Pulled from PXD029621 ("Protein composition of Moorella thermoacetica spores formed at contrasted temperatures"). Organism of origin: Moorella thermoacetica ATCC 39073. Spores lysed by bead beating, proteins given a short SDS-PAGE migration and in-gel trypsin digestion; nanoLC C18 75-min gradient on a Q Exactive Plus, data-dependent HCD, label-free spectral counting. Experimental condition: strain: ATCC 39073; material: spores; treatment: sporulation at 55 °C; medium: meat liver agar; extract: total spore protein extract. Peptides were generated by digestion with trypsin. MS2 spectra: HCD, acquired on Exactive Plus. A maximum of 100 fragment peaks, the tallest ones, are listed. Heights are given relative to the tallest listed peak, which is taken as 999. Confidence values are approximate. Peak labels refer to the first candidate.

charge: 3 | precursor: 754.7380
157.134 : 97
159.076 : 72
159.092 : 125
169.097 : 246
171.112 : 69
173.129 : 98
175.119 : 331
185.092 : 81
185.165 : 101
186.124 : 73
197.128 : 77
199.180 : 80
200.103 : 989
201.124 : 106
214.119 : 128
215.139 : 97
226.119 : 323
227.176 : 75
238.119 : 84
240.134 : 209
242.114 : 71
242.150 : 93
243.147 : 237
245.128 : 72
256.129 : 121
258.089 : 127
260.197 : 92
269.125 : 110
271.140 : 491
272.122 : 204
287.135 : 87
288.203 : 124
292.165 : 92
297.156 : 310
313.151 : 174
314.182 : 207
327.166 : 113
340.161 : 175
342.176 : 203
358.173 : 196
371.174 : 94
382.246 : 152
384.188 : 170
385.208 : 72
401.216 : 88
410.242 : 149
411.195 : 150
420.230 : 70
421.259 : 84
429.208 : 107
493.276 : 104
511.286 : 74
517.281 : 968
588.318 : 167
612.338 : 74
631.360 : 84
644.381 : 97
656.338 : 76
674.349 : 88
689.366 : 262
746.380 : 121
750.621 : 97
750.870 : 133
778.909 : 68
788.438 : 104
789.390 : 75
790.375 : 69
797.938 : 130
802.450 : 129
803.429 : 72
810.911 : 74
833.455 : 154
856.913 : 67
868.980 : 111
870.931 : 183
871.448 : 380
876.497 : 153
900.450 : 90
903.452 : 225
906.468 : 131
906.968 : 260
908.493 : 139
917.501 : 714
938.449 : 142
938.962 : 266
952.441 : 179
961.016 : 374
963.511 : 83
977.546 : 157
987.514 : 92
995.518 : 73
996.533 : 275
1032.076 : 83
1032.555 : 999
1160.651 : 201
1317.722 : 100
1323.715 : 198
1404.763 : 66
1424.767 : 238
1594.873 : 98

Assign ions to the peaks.
260.197 = y2 +LK; 420.230 = y3 +C(cam); 517.281 = y4 +P; 588.318 = y5 +A; 689.366 = y6 +T; 788.438 = y7 +V; 1032.555 = y9 +PF; 1160.651 = y10 +K; 1323.715 = y11 +Y; 1424.767 = y12 +T; 1594.873 = y14 +GL; 797.938 = y14²⁺; 833.455 = y15²⁺ +A; 868.980 = y16²⁺ +A; 917.501 = y17²⁺ +P; 961.016 = y18²⁺ +S; 996.533 = y19²⁺ +A; 200.103 = b3 +GAA; 271.140 = b4 +A; 342.176 = b5 +A; 429.208 = b6 +S; 908.493 = y17-H2O²⁺; 411.195 = b6-H2O; 778.909 = b17-NH3²⁺; 243.147 = a4; 314.182 = a5; 401.216 = a6; 159.076 = internal AS; 169.097 = internal PA; 171.112 = internal GL; 173.129 = internal VT-CO; 185.092 = internal SP; 197.128 = internal LT-H2O; 201.124 = internal VT; 214.119 = internal AAA; 215.139 = internal LT; 238.119 = internal ASP-H2O; 240.134 = internal PAA; 242.150 = internal AGL; 245.128 = internal PF; 256.129 = internal ASP; 258.089 = internal PC(cam); 292.165 = internal YK; 297.156 = internal PAAG; 327.166 = internal AASP; 371.174 = internal PC(cam)L; 410.242 = internal PAAGL; 511.286 = internal PAAGLT

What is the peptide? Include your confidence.
GAAAASPAAGLTYKPFVTAPC(cam)LK (near certain, 99%)

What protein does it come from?
NADP(+)-dependent formate dehydrogenase subunit beta (fdhB, P77907), residues 177 to 199; the same sequence is also encoded elsewhere (other genes: 1).

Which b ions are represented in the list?
b3, b4, b5 and b6.

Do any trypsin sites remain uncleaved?
There are none.